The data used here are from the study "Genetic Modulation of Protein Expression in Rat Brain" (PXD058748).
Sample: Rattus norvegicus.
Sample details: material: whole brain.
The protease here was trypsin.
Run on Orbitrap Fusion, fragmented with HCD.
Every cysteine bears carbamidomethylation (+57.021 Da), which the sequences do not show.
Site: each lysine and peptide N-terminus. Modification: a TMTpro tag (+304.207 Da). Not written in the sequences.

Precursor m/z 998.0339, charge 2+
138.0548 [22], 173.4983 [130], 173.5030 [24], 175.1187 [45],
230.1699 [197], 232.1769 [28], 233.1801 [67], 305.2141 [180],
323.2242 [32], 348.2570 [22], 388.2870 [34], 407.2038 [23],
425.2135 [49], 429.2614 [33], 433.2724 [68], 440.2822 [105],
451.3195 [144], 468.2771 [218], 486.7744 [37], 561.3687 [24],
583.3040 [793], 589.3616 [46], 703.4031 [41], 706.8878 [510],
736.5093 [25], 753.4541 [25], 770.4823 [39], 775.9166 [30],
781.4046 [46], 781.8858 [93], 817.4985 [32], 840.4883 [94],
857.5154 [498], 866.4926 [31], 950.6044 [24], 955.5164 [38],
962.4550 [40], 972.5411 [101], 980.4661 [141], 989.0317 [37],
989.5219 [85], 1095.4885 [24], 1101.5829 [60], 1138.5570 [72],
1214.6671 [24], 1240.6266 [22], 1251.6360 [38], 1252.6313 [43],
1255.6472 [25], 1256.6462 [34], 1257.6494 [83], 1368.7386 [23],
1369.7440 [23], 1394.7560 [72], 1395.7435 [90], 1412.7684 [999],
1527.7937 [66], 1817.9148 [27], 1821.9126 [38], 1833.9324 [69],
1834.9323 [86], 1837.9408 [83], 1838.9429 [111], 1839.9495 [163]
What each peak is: y1 +K (451.3195), y3 +YR (770.4823), y4 +S (857.5154), y5 +D (972.5411), y5 2+ (486.7744), y6 +E (1101.5829), y7 +I (1214.6671), y9 +PT (1412.7684), y9 2+ (706.8878), y10 +D (1527.7937), b1 +Y (468.2771), b2 +D (583.3040), b4 +PT (781.4046), b7 +IED (1138.5570), y3-NH3 (753.4541), y4-NH3 (840.4883), y5-NH3 (955.5164), y9-H2O (1394.7560), y9-NH3 (1395.7435), a1 (440.2822), precursor-H2O 2+ (989.0317), precursor-NH3 2+ (989.5219), internal SYR (407.2038), cleaved tag (305.2141)
Match: YDPTIEDSYRK 0.99
Elemental formula: C77[13C]14H141N17[15N]4O28
Calculated monoisotopic mass: 1994.0606 Da
Explained intensity: 67%
Observed mass: 1994.053 Da
Residues the ladder does not order: P3-T4, Y9-R10